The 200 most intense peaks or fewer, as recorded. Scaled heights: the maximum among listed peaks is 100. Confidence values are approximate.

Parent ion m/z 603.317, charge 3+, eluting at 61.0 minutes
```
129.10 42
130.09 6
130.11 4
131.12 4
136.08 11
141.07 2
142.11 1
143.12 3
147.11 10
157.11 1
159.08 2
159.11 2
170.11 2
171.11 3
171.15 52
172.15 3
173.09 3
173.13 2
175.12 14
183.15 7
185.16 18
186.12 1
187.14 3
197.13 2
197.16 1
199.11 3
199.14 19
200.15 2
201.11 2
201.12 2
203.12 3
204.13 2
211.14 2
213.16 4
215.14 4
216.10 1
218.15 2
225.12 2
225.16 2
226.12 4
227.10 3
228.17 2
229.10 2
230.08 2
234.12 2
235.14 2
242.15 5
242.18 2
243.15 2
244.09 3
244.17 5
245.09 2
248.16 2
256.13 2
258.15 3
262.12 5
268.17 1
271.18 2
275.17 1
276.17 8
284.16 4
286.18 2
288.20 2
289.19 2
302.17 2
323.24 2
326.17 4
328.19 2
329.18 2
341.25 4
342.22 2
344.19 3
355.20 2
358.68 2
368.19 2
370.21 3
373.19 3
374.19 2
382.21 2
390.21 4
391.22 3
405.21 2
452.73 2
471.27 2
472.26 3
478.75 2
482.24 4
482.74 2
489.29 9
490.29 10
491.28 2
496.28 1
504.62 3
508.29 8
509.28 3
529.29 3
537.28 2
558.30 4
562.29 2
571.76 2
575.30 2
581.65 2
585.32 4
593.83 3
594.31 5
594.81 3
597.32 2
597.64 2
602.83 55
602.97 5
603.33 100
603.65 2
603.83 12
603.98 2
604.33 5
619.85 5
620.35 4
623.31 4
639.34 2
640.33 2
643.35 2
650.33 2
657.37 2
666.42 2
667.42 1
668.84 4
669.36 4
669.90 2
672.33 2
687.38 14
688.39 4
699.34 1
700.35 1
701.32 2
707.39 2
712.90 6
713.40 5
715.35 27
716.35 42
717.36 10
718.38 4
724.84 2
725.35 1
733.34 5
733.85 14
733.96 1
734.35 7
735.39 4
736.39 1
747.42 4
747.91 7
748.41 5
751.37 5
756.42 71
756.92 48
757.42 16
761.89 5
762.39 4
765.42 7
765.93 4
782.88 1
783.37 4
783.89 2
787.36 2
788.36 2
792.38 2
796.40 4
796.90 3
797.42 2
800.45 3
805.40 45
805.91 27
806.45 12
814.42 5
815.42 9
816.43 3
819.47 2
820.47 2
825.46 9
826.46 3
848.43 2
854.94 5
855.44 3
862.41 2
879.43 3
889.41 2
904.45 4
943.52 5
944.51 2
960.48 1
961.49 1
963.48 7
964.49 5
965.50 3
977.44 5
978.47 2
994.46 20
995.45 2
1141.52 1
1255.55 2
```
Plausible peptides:
1) VVSSVNVRLS(ph)PGKETR | probable
Modifications: phosphorylation on S10
Theoretical neutral mass: 1806.9353 Da
Intensity explained: 30%
Bond coverage: 10 of 15
Peaks accounted for: 157.11 (y1-18); 171.15 (a2); 172.15 (a2 M+1); 175.12 (y1); 199.14 (b2); 200.15 (b2 M+1); 258.15 (y4-18(2+)); 268.17 (b3-18); 276.17 (y2); 286.18 (b3); 344.19 (y6(2+)); 355.20 (b4-18); 405.21 (y3); 562.29 (y9(2+)); 597.32 (precursor-18(3+)); 597.64 (precursor-17(3+)); 619.85 (y11-98(2+)); 668.84 (y11(2+)); 669.36 (y6-18); 687.38 (y6); 688.39 (y6 M+1); 712.90 (y13-98(2+)); 713.40 (y13-98(2+) M+1); 718.38 (y12(2+)); 756.42 (y14-98(2+)); 756.92 (y14-98(2+) M+1); 757.42 (y14-98(2+) M+2); 761.89 (y13(2+)); 762.39 (y13(2+) M+1); 796.40 (y14-18(2+)); 796.90 (y14-18(2+) M+1); 805.40 (y14(2+)); 854.94 (y15(2+)); 855.44 (y15(2+) M+1)

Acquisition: Species in the dataset: Homo sapiens and Mus musculus. Proteins were cut into peptides with trypsin. Measurements were performed with Q Exactive as the instrument.